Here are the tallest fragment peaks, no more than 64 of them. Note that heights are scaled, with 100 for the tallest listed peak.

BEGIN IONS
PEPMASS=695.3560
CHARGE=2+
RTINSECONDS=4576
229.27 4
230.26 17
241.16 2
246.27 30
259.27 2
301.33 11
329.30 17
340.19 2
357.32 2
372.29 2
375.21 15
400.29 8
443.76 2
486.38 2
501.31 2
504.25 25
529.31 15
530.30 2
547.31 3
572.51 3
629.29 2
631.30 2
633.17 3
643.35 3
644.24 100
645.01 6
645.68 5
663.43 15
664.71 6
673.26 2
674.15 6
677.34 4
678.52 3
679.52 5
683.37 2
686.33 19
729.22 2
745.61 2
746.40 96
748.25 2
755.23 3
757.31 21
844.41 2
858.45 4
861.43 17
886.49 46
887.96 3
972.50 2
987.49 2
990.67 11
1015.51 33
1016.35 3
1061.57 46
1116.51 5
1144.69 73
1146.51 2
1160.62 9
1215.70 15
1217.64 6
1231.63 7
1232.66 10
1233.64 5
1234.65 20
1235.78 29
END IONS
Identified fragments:
* 246.27 = y2
* 301.33 = a1
* 329.30 = b1
* 372.29 = a2
* 375.21 = y3
* 400.29 = b2
* 501.31 = a3
* 504.25 = y4
* 529.31 = b3
* 530.30 = b3 iso1
* 633.17 = y5
* 644.24 = b4
* 686.33 = prec-H2O(2+)
* 746.40 = y6
* 757.31 = b5
* 844.41 = y7-NH3
* 861.43 = y7
* 886.49 = b6
* 972.50 = y8-H2O
* 1015.51 = b7
* 1016.35 = b7 iso1
* 1061.57 = y9
* 1144.69 = b8
* 1215.70 = b9
Match: [TMT6plex]-VAEDLEEEAR (firm)
Formula: C55[13C]4H97N14[15N]O23
Monoisotopic mass: 1388.6986 Da
Intensity explained: 73%
Backbone bonds with an ion: 9 of 9
Protein match: Protein SDA1 (PAPYR_3715, A0ABQ8UTD5)
Precursor neutral mass: 1388.697 Da
Residues whose order the peaks leave open: none

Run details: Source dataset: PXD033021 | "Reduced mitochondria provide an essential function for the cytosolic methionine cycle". Derived from Paratrimastix pyriformis. The sample: material: cells; tmt channels: differential centrifugation subcellular fractions (LOPIT). The peptides result from digestion with trypsin. Instrument: Orbitrap Fusion (fragmentation by CID). The fragment scans are low resolution (about ±0.5 m/z).